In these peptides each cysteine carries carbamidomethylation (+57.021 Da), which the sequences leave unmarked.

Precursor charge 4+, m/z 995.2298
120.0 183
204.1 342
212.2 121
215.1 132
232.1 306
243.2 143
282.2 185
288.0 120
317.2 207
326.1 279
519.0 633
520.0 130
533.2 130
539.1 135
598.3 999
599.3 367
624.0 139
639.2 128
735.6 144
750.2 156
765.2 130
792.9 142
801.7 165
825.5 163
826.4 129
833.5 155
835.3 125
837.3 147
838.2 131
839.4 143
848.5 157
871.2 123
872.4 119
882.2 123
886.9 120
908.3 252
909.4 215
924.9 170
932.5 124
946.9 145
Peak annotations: y2 +GK 204.1, y3 +L 317.2, y6 +PAL 598.3, y8 +NI 825.5, y10++ +PN 519.0, b2 +AC 232.1, b4 +FC 539.1, b6 +LL 765.2, immonium F 120.0, y6 isotope 599.3
Match: ACFCLLEGDKM(ox)DQADAQFHFVLNQSPNNIPALLGK
Assignment confidence: high
Calculated mass: 3976.8910 Da | Bond coverage: 8 of 34 | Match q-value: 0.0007 | Species: Mus musculus

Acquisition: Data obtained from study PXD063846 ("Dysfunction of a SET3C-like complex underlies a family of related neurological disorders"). Biological source: Mus musculus. Recorded for this sample: material: cells; treatment: bait: wild-type EGFP-ANKRD11. Cleavage enzyme: trypsin. MS/MS fragmentation: HCD. Low-resolution MS/MS; allow 0.5 m/z on fragment masses.